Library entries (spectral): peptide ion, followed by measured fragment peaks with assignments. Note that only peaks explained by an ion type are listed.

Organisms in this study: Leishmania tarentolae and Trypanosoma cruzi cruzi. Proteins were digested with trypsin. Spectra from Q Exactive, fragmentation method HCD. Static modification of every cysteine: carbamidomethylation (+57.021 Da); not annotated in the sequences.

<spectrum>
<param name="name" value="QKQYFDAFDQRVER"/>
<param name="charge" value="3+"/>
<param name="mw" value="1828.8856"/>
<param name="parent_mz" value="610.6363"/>
<ions>
<p mz="136.076" intensity="12" ion="imm. Y"/>
<p mz="175.119" intensity="44" ion="y_1"/>
<p mz="239.150" intensity="82" ion="b_2-H2O"/>
<p mz="240.134" intensity="57" ion="b_2-NH3"/>
<p mz="257.161" intensity="10" ion="b_2"/>
<p mz="263.103" intensity="7" ion="FD internal"/>
<p mz="264.134" intensity="10" ion="QY-CO internal"/>
<p mz="292.130" intensity="5" ion="QY internal"/>
<p mz="304.160" intensity="5" ion="y_2"/>
<p mz="334.140" intensity="4" ion="FDA internal"/>
<p mz="335.193" intensity="6" ion="y_5-H2O++"/>
<p mz="335.686" intensity="6" ion="y_5-NH3++"/>
<p mz="344.199" intensity="100" ion="y_5++"/>
<p mz="367.209" intensity="7" ion="b_3-H2O"/>
<p mz="368.192" intensity="19" ion="b_3-NH3"/>
<p mz="385.219" intensity="10" ion="b_3"/>
<p mz="426.167" intensity="4" ion="YFD internal"/>
<p mz="475.250" intensity="5" ion="y_7++"/>
<p mz="510.766" intensity="61" ion="y_8++"/>
<p mz="568.279" intensity="25" ion="y_9++"/>
<p mz="604.633" intensity="34" ion="precursor-H2O+++"/>
<p mz="641.813" intensity="40" ion="y_10++"/>
<p mz="670.366" intensity="6" ion="y_5-NH3"/>
<p mz="687.392" intensity="13" ion="y_5"/>
<p mz="723.345" intensity="60" ion="y_11++"/>
<p mz="778.369" intensity="12" ion="y_12-H2O++"/>
<p mz="778.863" intensity="31" ion="y_12-NH3++"/>
<p mz="785.392" intensity="11" ion="y_6-NH3"/>
<p mz="787.375" intensity="54" ion="y_12++"/>
<p mz="792.368" intensity="9" ion="b_6-H2O"/>
<p mz="851.418" intensity="4" ion="y_13++"/>
<p mz="932.462" intensity="7" ion="y_7-NH3"/>
<p mz="1003.502" intensity="4" ion="y_8-NH3"/>
<p mz="1118.522" intensity="5" ion="y_9-NH3"/>
<p mz="1125.500" intensity="10" ion="b_9-H2O"/>
</ions>
</spectrum>
Est. probability: 0.99

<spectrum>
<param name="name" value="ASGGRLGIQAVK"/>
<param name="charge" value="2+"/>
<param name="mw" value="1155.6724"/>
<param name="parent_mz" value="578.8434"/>
<ions>
<p mz="84.045" intensity="7" ion="imm. Q-NH3"/>
<p mz="84.081" intensity="37" ion="imm. K-NH3"/>
<p mz="86.097" intensity="12" ion="imm. L/I"/>
<p mz="101.071" intensity="13" ion="imm. Q"/>
<p mz="129.102" intensity="53" ion="y_1-H2O"/>
<p mz="130.086" intensity="43" ion="y_1-NH3"/>
<p mz="131.082" intensity="12" ion="a_2"/>
<p mz="147.113" intensity="100" ion="y_1"/>
<p mz="159.078" intensity="9" ion="b_2"/>
<p mz="228.171" intensity="5" ion="y_2-H2O"/>
<p mz="246.182" intensity="28" ion="y_2"/>
<p mz="317.218" intensity="15" ion="y_3"/>
<p mz="420.737" intensity="11" ion="b_9++"/>
<p mz="445.277" intensity="7" ion="y_4"/>
<p mz="456.256" intensity="6" ion="b_10++"/>
<p mz="599.322" intensity="4" ion="b_7"/>
<p mz="840.469" intensity="19" ion="b_9"/>
<p mz="883.510" intensity="16" ion="a_10"/>
<p mz="911.506" intensity="48" ion="b_10"/>
<p mz="982.580" intensity="26" ion="a_11"/>
<p mz="1010.577" intensity="27" ion="b_11"/>
</ions>
</spectrum>
Est. probability: 0.99

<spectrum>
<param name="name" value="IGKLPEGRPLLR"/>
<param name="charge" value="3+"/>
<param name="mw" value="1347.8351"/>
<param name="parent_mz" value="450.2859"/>
<ions>
<p mz="112.087" intensity="8" ion="imm. R-NH3"/>
<p mz="143.118" intensity="6" ion="a_2"/>
<p mz="158.092" intensity="7" ion="y_1-NH3"/>
<p mz="171.113" intensity="11" ion="b_2"/>
<p mz="175.119" intensity="60" ion="y_1"/>
<p mz="281.197" intensity="15" ion="b_3-H2O"/>
<p mz="299.208" intensity="23" ion="b_3"/>
<p mz="356.235" intensity="28" ion="y_6++"/>
<p mz="393.583" intensity="5" ion="y_10+++"/>
<p mz="394.279" intensity="6" ion="b_4-H2O"/>
<p mz="412.292" intensity="24" ion="b_4"/>
<p mz="412.591" intensity="5" ion="y_11+++"/>
<p mz="460.770" intensity="11" ion="y_8-NH3++"/>
<p mz="469.283" intensity="100" ion="y_8++"/>
<p mz="498.340" intensity="13" ion="y_4"/>
<p mz="517.311" intensity="5" ion="y_9-NH3++"/>
<p mz="525.825" intensity="59" ion="y_9++"/>
<p mz="589.871" intensity="18" ion="y_10++"/>
<p mz="609.869" intensity="5" ion="y_11-NH3++"/>
<p mz="618.383" intensity="98" ion="y_11++"/>
<p mz="937.553" intensity="6" ion="y_8"/>
</ions>
</spectrum>
Est. probability: 0.99

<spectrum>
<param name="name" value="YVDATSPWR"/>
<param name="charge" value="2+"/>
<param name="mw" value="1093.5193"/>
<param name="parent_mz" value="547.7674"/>
<ions>
<p mz="112.087" intensity="2" ion="imm. R-NH3"/>
<p mz="136.076" intensity="100" ion="imm. Y"/>
<p mz="159.092" intensity="3" ion="imm. W"/>
<p mz="175.119" intensity="9" ion="y_1"/>
<p mz="235.144" intensity="73" ion="a_2"/>
<p mz="263.139" intensity="11" ion="b_2"/>
<p mz="378.165" intensity="7" ion="b_3"/>
<p mz="441.225" intensity="5" ion="y_3-NH3"/>
<p mz="458.252" intensity="5" ion="y_3"/>
<p mz="545.283" intensity="8" ion="y_4"/>
<p mz="646.329" intensity="7" ion="y_5"/>
<p mz="717.369" intensity="13" ion="y_6"/>
<p mz="814.392" intensity="2" ion="y_7-H2O"/>
<p mz="815.373" intensity="2" ion="y_7-NH3"/>
<p mz="832.395" intensity="49" ion="y_7"/>
<p mz="931.458" intensity="4" ion="y_8"/>
</ions>
</spectrum>
Est. probability: 0.99

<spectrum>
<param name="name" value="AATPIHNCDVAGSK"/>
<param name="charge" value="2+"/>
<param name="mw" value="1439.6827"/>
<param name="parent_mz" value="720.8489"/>
<ions>
<p mz="110.072" intensity="52" ion="imm. H"/>
<p mz="115.087" intensity="32" ion="a_2"/>
<p mz="129.103" intensity="53" ion="y_1-H2O"/>
<p mz="130.086" intensity="28" ion="y_1-NH3"/>
<p mz="143.082" intensity="75" ion="b_2"/>
<p mz="147.113" intensity="56" ion="y_1"/>
<p mz="171.113" intensity="12" ion="VA internal"/>
<p mz="173.092" intensity="7" ion="AT internal"/>
<p mz="181.098" intensity="9" ion="TP-H2O internal"/>
<p mz="183.149" intensity="59" ion="PI-CO internal"/>
<p mz="199.108" intensity="39" ion="TP internal"/>
<p mz="211.145" intensity="19" ion="PI internal"/>
<p mz="216.135" intensity="20" ion="a_3"/>
<p mz="226.119" intensity="16" ion="b_3-H2O"/>
<p mz="234.145" intensity="38" ion="y_2"/>
<p mz="244.129" intensity="48" ion="b_3"/>
<p mz="252.109" intensity="9" ion="HN internal"/>
<p mz="273.156" intensity="6" ion="y_3-H2O"/>
<p mz="291.167" intensity="68" ion="y_3"/>
<p mz="294.181" intensity="12" ion="TPI-H2O internal"/>
<p mz="312.191" intensity="11" ion="TPI internal"/>
<p mz="323.172" intensity="10" ion="b_4-H2O"/>
<p mz="341.180" intensity="5" ion="b_4"/>
<p mz="348.203" intensity="18" ion="PIH internal"/>
<p mz="362.204" intensity="60" ion="y_4"/>
<p mz="436.254" intensity="11" ion="b_5-H2O"/>
<p mz="454.268" intensity="8" ion="b_5"/>
<p mz="461.272" intensity="44" ion="y_5"/>
<p mz="494.220" intensity="14" ion="y_9++"/>
<p mz="527.168" intensity="17" ion="HNCD internal"/>
<p mz="563.330" intensity="12" ion="a_6"/>
<p mz="576.299" intensity="11" ion="y_6"/>
<p mz="591.326" intensity="12" ion="b_6"/>
<p mz="599.291" intensity="24" ion="y_11++"/>
<p mz="649.809" intensity="7" ion="y_12++"/>
<p mz="736.333" intensity="24" ion="y_7"/>
<p mz="833.346" intensity="6" ion="y_8-NH3"/>
<p mz="850.373" intensity="79" ion="y_8"/>
<p mz="969.421" intensity="8" ion="y_9-H2O"/>
<p mz="970.404" intensity="7" ion="y_9-NH3"/>
<p mz="980.424" intensity="21" ion="b_9"/>
<p mz="987.432" intensity="100" ion="y_9"/>
<p mz="1079.490" intensity="11" ion="b_10"/>
<p mz="1100.524" intensity="13" ion="y_10"/>
<p mz="1150.521" intensity="11" ion="b_11"/>
<p mz="1179.548" intensity="5" ion="y_11-H2O"/>
<p mz="1197.573" intensity="67" ion="y_11"/>
</ions>
</spectrum>
Est. probability: 0.99